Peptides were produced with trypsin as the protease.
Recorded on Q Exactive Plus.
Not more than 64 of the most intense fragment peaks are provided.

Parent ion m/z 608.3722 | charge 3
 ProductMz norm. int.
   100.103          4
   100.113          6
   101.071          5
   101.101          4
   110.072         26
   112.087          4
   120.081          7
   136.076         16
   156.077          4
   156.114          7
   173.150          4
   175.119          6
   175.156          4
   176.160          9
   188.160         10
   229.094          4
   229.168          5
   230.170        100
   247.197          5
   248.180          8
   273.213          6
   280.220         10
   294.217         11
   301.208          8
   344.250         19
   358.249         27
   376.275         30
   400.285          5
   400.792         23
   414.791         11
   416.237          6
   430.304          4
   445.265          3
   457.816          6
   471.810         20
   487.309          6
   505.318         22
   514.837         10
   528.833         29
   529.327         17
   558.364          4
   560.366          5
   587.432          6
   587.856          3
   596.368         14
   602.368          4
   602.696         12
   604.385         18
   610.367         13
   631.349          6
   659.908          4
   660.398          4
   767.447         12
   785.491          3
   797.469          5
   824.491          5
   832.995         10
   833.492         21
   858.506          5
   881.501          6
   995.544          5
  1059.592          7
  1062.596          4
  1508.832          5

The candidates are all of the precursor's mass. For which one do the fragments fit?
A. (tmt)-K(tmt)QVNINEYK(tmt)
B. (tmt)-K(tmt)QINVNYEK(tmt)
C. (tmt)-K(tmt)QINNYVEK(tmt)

C

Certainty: 99%
What each peak is: 376.275: y1; 505.318: y2; 604.385: y3; 767.447: y4; 881.501: y5; 995.544: y6; 587.432: b1; 294.217: b1++; 358.249: b2++; 414.791: b3++; 471.810: b4++; 528.833: b5++; 610.367: b6++; 659.908: b7++; 487.309: y2-H2O; 602.368: precursor-H2O+++; 602.696: precursor-NH3+++; 101.071: immonium Q; 136.076: immonium Y; 230.170: cleaved tag